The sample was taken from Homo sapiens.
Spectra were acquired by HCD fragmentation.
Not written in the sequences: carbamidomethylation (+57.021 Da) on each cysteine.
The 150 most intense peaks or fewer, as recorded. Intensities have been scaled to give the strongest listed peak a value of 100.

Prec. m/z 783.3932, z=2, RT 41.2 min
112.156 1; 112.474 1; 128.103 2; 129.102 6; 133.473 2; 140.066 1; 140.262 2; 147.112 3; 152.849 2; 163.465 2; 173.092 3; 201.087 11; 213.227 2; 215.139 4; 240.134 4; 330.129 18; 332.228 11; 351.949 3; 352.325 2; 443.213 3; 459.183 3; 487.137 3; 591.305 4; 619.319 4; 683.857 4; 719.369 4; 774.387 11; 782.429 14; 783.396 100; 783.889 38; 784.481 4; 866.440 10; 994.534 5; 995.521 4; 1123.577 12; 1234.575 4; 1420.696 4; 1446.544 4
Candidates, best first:
  AEEIEKFQGSDGKK | confident
Modified residues: none
Precursor mass error: -0.9 ppm
Share of listed intensity explained: 65%
Bond coverage: 9 of 13
Source protein: KH domain-containing, RNA-binding, signal transduction-associated protein 2 (KHDRBS2, Q5VWX1)
Residues: 29-42
Taxon: Homo sapiens
Neutral mass: 1564.772 Da
Fragment annotation:
- y1, 147.112
- y3, 332.228
- y6, 591.305
- y7, 719.369
- y8, 866.440
- y9, 994.534
- y10, 1123.577
- b2, 201.087
- b3, 330.129
- b4, 443.213
- b11, 1234.575
- y1-18, 129.102
- a2, 173.092
- parent-18^2, 774.387
- parent^2, 783.396